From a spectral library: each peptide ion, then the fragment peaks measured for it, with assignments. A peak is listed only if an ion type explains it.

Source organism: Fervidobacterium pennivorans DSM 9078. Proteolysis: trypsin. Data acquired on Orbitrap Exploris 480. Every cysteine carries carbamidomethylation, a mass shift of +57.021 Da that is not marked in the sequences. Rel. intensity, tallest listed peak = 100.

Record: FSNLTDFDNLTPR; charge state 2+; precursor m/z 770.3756
120.081 100.0 [immonium F]
175.119 11.0 [y1]
187.144 4.0 [LT-CO internal]
200.139 34.5 [NL-CO internal]
202.082 12.8 [SN internal]
207.113 16.8 [a2]
215.139 6.7 [LT internal]
217.099 5.9 [b2-H2O]
228.134 14.9 [NL internal]
235.107 13.0 [b2]
255.145 7.9 [y2-NH3]
272.172 31.6 [y2]
315.168 3.5 [SNL internal]
331.140 15.4 [b3-H2O]
349.150 26.2 [b3]
373.220 14.9 [y3]
434.243 7.4 [a4]
462.232 6.0 [b4]
486.309 3.9 [y4]
600.347 25.3 [y5]
715.370 15.4 [y6]
761.373 7.0 [p-H2O++]
862.441 34.8 [y7]
977.468 45.5 [y8]
1060.507 4.2 [y9-H2O]
1078.515 76.4 [y9]
1191.602 15.5 [y10]
1288.617 3.8 [y11-NH3]
1305.638 6.9 [y11]
1306.644 10.7 [y11 M+1]
How sure: 99%

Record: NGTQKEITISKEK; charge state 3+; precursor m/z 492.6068
129.102 100.0 [y1-H2O]
130.086 21.9 [y1-NH3]
144.077 5.0 [a2]
147.113 46.6 [y1]
172.072 10.9 [b2]
258.144 24.8 [y2-H2O]
276.154 12.3 [y2]
353.214 5.1 [y6++]
404.252 9.4 [y3]
474.282 6.2 [y8++]
484.269 5.4 [b9-H2O++]
484.764 5.5 [b9-NH3++]
604.365 28.2 [y5]
640.307 5.7 [b6-H2O]
641.288 9.6 [b6-NH3]
658.315 18.9 [b6]
672.383 6.2 [y12-H2O++]
681.396 17.4 [y12++]
705.414 31.6 [y6]
771.402 5.0 [b7]
818.499 8.0 [y7]
872.455 4.3 [b8]
947.553 6.4 [y8]
How sure: 99%